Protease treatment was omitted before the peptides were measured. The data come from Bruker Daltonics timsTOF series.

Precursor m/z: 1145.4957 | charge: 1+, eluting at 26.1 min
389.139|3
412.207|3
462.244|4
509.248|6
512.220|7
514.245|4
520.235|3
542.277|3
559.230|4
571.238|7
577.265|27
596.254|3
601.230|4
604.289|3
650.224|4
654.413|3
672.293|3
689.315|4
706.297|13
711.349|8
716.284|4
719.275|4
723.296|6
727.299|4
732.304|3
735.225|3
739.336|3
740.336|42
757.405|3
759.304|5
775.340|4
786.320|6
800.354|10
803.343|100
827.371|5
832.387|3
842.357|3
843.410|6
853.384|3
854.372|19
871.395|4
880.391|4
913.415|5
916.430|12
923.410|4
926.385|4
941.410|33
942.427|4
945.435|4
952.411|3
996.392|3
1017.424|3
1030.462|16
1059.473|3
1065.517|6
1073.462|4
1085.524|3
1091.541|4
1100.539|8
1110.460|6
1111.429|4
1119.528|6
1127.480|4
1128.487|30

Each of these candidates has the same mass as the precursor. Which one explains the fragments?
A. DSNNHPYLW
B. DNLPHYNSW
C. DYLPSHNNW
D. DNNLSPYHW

Option B.

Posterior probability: 0.99
Ion assignments:
462.244  int. NLPH
512.220  int. PHYN
577.265  b5
706.297  y5
723.296  b6-NH3
740.336  b6
786.320  y6-NH3
803.343  y6
854.372  b7
913.415  a8
916.430  y7
923.410  b8-H2O
941.410  b8
942.427  b8 iso1
1030.462  y8
1127.480  parent-H2O
1128.487  parent-NH3